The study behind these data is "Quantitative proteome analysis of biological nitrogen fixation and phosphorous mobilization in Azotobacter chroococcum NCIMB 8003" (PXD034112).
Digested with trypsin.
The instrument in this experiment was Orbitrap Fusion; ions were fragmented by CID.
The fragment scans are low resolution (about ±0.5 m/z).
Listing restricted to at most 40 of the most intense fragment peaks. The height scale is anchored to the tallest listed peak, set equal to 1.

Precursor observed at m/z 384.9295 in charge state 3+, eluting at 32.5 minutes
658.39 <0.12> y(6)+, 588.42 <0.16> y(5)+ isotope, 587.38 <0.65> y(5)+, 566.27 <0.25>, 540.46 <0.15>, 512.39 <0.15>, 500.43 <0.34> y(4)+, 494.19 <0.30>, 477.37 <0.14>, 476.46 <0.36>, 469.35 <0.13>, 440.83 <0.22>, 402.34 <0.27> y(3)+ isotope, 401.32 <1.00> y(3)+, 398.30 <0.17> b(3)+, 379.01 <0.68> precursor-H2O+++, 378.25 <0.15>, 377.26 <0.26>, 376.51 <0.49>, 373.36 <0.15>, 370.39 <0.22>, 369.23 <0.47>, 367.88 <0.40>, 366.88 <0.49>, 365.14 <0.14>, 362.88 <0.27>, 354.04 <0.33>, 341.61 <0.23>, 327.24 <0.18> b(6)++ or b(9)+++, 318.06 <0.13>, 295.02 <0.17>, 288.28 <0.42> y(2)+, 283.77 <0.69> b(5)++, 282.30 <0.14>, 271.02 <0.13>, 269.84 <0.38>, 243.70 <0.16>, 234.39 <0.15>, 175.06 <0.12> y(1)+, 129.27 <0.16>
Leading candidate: RKLPASVLLR (0.99)
PTMs: none
Formula: C52H97N17O12
Calculated monoisotopic mass: 1151.7503 Da
Precursor error: +14.2 ppm
Matched intensity: 42%
Bond coverage: 7 of 9
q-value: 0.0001